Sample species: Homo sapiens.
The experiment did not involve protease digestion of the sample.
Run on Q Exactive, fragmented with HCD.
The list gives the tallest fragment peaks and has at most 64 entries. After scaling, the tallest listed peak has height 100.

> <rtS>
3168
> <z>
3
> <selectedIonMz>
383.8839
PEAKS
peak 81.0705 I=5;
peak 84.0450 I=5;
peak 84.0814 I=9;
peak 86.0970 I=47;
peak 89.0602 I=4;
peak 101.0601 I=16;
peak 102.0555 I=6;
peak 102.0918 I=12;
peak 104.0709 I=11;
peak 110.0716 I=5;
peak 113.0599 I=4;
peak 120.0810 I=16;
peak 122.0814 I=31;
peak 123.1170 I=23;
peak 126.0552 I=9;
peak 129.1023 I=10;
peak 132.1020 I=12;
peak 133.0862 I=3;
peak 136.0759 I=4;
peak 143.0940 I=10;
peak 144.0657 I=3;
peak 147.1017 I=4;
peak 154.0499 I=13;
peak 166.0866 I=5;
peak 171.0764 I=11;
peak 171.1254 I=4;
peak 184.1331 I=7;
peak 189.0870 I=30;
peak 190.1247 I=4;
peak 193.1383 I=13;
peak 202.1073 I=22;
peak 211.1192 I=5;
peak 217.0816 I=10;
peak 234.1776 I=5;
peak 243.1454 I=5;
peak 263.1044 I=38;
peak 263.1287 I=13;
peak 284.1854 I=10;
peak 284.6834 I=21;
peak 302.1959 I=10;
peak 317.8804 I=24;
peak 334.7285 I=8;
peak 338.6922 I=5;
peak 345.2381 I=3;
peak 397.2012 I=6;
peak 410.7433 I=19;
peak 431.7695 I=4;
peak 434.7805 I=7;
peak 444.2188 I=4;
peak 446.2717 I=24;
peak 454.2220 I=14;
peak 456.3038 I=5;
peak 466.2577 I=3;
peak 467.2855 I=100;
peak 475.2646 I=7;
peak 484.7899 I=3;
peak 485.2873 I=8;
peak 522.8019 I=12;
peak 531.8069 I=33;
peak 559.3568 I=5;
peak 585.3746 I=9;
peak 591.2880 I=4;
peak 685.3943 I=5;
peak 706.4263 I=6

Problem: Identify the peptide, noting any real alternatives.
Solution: SEARFIARSL
How sure: high

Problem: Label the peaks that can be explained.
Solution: 84.05 (immonium E-H2O); 86.10 (immonium L/I); 102.06 (immonium E); 120.08 (immonium F); 132.10 (y1); 189.09 (a2); 217.08 (b2); 431.77 (y7²⁺); 444.22 (b4); 446.27 (y4); 466.26 (b8²⁺); 467.29 (y8²⁺); 522.80 (y9-H2O²⁺); 531.81 (y9²⁺); 559.36 (y5); 591.29 (b5); 706.43 (y6)